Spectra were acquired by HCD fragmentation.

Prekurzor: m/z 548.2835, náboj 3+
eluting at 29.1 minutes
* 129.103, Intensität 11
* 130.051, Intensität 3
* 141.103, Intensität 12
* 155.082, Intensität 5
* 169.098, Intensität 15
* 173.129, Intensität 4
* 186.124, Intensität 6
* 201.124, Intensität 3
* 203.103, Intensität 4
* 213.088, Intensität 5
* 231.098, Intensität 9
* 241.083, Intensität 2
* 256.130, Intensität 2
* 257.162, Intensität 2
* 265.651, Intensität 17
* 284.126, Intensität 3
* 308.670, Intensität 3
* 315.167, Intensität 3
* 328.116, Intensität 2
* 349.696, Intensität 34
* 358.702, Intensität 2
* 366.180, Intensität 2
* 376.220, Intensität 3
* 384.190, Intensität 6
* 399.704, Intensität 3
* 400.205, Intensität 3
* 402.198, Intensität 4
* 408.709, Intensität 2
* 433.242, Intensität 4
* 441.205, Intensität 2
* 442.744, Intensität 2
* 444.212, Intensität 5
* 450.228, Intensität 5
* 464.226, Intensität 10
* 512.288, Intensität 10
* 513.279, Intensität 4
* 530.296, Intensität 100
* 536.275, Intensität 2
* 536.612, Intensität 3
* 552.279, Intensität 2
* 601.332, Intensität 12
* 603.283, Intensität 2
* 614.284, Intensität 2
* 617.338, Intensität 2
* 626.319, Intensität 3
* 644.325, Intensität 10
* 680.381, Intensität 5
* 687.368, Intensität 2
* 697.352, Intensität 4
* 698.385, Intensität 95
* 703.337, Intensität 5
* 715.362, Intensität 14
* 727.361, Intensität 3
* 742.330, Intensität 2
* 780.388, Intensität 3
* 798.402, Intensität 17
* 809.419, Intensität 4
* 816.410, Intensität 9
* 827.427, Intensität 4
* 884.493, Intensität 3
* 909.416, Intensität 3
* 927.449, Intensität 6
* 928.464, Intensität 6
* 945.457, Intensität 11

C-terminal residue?
Residue: lysine (K).

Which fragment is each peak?
129.103 -> y1-H2O, 155.082 -> internal-PG, 169.098 -> b2-NH3, 173.129 -> internal-SL-CO, 186.124 -> b2, 201.124 -> internal-SL, 203.103 -> internal-TE-CO, 213.088 -> internal-TE-H2O, 231.098 -> internal-TE, 256.130 -> internal-PGT, 257.162 -> y2-H2O, 265.651 -> y5++, 315.167 -> b3, 349.696 -> y7++, 376.220 -> y3, 384.190 -> internal-PGTQ, 399.704 -> b8-H2O++, 400.205 -> b8-H2O++ M+1, 408.709 -> b8++, 433.242 -> y4, 444.212 -> b4, 464.226 -> b9-H2O++, 512.288 -> y5-H2O, 530.296 -> y5, 552.279 -> internal-PAPGTQ, 601.332 -> y6, 626.319 -> b6-H2O, 644.325 -> b6, 680.381 -> y7-H2O, 687.368 -> a7, 697.352 -> b7-H2O, 698.385 -> y7, 715.362 -> b7, 798.402 -> b8-H2O, 809.419 -> y8-H2O, 816.410 -> b8, 827.427 -> y8, 927.449 -> b9-H2O, 945.457 -> b9

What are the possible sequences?
GKEESLATEPAPGTQK
Probability: 0.99
Runners-up: n/a

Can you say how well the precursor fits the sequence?
The calculated m/z comes out at 548.2809, for an error of +4.7 ppm.

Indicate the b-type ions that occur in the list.
b2, b3, b4, b6, b7, b8 and b9.

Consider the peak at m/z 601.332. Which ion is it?
m/z 601.332 = y6; the last 6 residues (APGTQK), charge 1+.

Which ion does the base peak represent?
m/z 530.296: y5, the last 5 residues (PGTQK), charge 1+.